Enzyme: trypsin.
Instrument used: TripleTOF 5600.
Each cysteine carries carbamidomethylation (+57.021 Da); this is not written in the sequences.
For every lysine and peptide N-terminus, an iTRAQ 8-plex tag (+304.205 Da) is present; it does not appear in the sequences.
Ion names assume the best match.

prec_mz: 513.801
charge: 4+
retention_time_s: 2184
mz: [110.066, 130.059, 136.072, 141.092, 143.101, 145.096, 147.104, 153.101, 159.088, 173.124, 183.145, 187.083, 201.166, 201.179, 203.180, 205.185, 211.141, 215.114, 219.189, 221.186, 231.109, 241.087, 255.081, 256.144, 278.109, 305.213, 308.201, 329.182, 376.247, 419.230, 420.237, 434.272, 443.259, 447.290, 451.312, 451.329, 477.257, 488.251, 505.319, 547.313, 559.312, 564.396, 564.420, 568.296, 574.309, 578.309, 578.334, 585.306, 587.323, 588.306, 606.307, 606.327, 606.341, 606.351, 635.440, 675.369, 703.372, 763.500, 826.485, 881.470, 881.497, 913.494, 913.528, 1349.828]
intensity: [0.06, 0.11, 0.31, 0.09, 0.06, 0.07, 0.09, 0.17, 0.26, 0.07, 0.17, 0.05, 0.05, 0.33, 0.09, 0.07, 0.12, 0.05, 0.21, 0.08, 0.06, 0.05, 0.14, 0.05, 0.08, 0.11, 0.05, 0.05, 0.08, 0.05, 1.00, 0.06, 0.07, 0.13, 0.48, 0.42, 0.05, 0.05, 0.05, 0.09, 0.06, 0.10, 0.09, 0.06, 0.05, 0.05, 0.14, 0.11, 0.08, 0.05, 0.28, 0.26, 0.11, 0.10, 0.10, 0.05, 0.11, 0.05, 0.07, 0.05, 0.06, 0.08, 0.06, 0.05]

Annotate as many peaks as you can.
y1 +K = 451.312; y2 +L = 564.396; y3 +A = 635.440; y4 +Q = 763.500; y9 = 1349.828; b1 +D = 420.237; b2 +W = 606.327; b3 +P = 703.372; b5 +PL = 913.494; b2-H2O = 588.306; a2 = 578.334; a3 = 675.369; internal PLYN = 488.251; internal PPLYN = 585.306; internal PLYNV = 587.323; tag ion = 305.213

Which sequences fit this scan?
DWPPLYNVQALK
Chance of being right: 0.99

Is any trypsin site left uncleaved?
Missed sites: 0.

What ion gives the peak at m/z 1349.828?
m/z 1349.828: y9, the last 9 residues (PLYNVQALK), charge 1+.

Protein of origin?
AB hydrolase-1 domain-containing protein (Ahy_B04g072242, A0A444ZMU5), residues 289 to 300.